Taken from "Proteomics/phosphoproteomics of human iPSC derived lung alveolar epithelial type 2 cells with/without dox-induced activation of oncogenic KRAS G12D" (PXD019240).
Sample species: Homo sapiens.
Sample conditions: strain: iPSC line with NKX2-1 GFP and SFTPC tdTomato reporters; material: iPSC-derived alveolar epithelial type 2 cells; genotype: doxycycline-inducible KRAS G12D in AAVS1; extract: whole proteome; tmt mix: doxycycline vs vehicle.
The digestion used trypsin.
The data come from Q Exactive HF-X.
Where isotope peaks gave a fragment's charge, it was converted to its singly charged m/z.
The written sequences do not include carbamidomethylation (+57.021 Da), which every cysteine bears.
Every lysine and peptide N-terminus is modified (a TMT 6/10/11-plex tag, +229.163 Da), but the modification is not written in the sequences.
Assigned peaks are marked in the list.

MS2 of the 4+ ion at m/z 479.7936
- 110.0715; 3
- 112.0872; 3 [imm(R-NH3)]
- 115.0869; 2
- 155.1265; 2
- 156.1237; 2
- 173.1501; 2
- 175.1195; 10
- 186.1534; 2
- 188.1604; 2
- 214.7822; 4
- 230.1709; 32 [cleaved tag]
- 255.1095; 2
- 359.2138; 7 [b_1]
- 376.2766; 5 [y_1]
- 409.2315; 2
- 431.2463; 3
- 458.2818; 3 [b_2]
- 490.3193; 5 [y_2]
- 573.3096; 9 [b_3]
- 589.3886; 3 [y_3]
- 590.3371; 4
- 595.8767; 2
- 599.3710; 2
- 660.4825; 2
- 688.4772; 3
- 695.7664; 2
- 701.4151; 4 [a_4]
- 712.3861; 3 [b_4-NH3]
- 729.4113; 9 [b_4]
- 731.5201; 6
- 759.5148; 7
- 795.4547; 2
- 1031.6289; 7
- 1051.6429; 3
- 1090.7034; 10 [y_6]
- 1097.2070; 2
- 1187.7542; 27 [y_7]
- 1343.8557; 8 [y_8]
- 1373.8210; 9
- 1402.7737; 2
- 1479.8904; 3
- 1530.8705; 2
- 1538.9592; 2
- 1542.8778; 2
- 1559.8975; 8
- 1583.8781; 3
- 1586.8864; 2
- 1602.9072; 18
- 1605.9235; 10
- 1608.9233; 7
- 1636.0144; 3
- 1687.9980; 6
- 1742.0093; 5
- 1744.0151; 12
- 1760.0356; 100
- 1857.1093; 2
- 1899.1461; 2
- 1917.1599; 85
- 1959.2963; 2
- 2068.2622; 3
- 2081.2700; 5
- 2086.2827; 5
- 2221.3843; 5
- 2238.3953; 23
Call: EVDRPGSKVNK
Estimated probability: 0.99
Modifications: only the fixed ones; Elemental formula: C75[13C]12H149N20[15N]3O24; Calculated mass: 1915.1459 Da; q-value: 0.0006; Protein match: Large ribosomal subunit protein uL3 (RPL3, P39023); Residues: 59-69